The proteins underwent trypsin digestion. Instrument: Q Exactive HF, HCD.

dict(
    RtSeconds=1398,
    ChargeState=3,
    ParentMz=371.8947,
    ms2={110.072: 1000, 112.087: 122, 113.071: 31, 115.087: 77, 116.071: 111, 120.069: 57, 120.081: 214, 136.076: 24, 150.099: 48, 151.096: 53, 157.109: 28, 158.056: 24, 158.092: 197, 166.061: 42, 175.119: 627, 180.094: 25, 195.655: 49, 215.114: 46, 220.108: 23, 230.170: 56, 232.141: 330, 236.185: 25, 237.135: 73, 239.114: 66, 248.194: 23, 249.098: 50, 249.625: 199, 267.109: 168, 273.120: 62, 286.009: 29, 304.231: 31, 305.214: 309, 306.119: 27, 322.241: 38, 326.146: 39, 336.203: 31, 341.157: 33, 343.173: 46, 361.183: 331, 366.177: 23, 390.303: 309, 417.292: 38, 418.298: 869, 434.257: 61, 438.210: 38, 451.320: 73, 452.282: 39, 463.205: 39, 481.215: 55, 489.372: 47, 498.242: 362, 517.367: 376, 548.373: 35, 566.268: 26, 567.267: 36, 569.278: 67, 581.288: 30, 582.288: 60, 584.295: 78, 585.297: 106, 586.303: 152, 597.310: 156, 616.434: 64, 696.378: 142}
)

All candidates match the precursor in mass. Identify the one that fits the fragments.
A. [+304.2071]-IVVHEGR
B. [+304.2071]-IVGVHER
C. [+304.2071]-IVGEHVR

Answer: A, [+304.2071]-IVVHEGR. Series b and y, matched ions: 10 for A, 5 for B and 5 for C.

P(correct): 99%
Labelled peaks: 110.072 -> immonium H, 112.087 -> immonium R-NH3, 157.109 -> y1-H2O, 158.092 -> y1-NH3, 175.119 -> y1, 215.114 -> y2-NH3, 232.141 -> y2, 237.135 -> internal VH, 239.114 -> internal HE-CO, 249.098 -> internal HE-H2O, 249.625 -> y4(2+), 267.109 -> internal HE, 305.214 -> tag ion, 336.203 -> internal VVH, 343.173 -> y3-H2O, 361.183 -> y3, 366.177 -> internal VHE, 390.303 -> a1, 418.298 -> b1, 481.215 -> y4-NH3, 489.372 -> a2, 498.242 -> y4, 517.367 -> b2, 597.310 -> y5, 616.434 -> b3, 696.378 -> y6